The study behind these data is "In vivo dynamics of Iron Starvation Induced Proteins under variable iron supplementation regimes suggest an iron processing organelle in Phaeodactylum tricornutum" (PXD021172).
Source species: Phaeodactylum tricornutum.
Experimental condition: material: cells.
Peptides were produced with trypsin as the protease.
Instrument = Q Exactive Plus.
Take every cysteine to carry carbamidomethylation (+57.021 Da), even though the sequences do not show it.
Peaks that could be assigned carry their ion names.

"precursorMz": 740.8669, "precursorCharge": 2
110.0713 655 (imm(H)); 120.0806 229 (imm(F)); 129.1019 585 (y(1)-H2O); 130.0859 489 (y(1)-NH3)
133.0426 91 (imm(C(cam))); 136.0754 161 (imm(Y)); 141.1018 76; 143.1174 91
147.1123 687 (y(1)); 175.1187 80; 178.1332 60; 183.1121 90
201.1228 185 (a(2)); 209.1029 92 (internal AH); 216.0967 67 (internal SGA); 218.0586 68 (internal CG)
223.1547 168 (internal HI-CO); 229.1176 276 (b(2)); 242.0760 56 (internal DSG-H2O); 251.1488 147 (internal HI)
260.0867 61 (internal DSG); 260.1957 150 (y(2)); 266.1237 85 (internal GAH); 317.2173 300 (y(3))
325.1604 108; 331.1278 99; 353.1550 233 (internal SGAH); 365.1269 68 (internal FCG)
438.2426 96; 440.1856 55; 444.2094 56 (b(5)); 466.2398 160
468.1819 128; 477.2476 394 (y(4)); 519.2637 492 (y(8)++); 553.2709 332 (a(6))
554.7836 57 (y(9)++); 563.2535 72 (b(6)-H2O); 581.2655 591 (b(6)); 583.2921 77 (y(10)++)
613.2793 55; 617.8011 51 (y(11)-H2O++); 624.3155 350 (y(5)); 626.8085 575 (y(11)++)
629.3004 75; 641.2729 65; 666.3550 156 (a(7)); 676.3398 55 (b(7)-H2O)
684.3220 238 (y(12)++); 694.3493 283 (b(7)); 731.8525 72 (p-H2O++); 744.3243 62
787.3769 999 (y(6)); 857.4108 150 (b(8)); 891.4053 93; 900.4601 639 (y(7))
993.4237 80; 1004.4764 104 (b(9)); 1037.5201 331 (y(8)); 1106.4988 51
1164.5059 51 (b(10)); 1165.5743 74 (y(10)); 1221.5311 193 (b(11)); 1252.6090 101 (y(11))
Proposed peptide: LDSGAHIYFCGLK
Assignment confidence: firm, 99%
Alternative assignments: none
Calculated mass: 1479.7180 Da; Protein: ferredoxin--NADP(+) reductase (PHATRDRAFT_23717, B7GCT8); Position in protein: 289-301; Species: Phaeodactylum tricornutum; Observed mass: 1479.719 Da; Stretches of unproven order: none